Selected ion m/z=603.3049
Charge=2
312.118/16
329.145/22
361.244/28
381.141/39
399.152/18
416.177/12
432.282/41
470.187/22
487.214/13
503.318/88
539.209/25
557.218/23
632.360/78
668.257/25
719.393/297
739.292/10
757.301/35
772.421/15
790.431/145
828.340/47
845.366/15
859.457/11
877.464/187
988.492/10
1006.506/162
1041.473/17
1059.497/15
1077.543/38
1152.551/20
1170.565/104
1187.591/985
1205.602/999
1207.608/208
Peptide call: QAESASEAAK(+86.04)K
Confidence in the match: highly likely
Other possibilities: n/a
Chemical formula: C49H84N14O21; Theoretical neutral mass: 1204.5935 Da; Error: +1.4 ppm; Matched intensity: 62%; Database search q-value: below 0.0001; Species: Mus musculus; Neutral mass: 1204.595 Da; Stretches of unproven order: none
Marked peaks:
- parent+, 1205.602
- y6+, 719.393
- y8+, 877.464
- y9+, 1006.506
- y7+, 790.431
- y4+, 503.318
- y5+, 632.360
- b9-NH3+, 828.340
- y3+, 432.282
- y10+, 1077.543
- b8-NH3+, 757.301
- y2+, 361.244
- b6-NH3+, 557.218
- b3+, 329.145
- b5-NH3+, 470.187
- b4-NH3+, 399.152
- b3-NH3+, 312.118
- b9+, 845.366
- y7-H2O+, 772.421
- b10+, 1059.497
- b5+, 487.214
- b4+, 416.177
- y8-H2O+, 859.457
- y9-H2O+, 988.492

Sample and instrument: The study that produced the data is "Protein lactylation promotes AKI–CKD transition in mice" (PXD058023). The sample comes from Mus musculus. The sample: material: kidney. Enzyme: trypsin. The spectra were recorded on timsTOF Pro. Charge deconvolution was applied to those fragments whose charge was readable.